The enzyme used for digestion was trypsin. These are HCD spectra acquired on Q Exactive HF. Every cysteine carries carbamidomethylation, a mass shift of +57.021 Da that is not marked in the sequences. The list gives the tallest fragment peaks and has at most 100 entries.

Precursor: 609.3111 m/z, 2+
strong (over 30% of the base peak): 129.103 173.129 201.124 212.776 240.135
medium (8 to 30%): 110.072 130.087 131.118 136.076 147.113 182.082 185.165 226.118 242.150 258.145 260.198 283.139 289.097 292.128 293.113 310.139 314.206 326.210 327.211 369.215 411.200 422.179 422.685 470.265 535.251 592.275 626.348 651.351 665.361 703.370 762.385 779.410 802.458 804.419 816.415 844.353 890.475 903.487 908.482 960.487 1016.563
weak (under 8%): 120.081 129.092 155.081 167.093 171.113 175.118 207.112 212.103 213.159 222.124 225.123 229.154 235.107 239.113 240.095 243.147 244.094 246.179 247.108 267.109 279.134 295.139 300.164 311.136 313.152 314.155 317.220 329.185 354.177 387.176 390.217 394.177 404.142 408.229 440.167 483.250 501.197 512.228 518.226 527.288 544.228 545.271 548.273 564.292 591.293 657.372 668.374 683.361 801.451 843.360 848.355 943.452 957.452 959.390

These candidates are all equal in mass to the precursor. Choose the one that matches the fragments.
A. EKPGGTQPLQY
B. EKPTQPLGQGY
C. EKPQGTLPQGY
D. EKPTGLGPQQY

Answer: D

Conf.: secure, 99%
Fragment ions:
y(1) 182.082
y(2) 310.139
y(4) 535.251
y(5) 592.275
y(7) 762.385
y(9) 960.487
b(2) 258.145
b(6) 626.348
b(7) 683.361
b(9) 908.482
y(2)-H2O 292.128
y(2)-NH3 293.113
y(4)-NH3 518.226
y(9)-NH3 943.452
b(2)-H2O 240.135
b(7)-H2O 665.361
b(9)-H2O 890.475
int(GPQ) 283.139
int(TGLG) 329.185
int(PQQ) 354.177
int(PTGL) 369.215
int(GPQQ) 411.200
immonium Y 136.076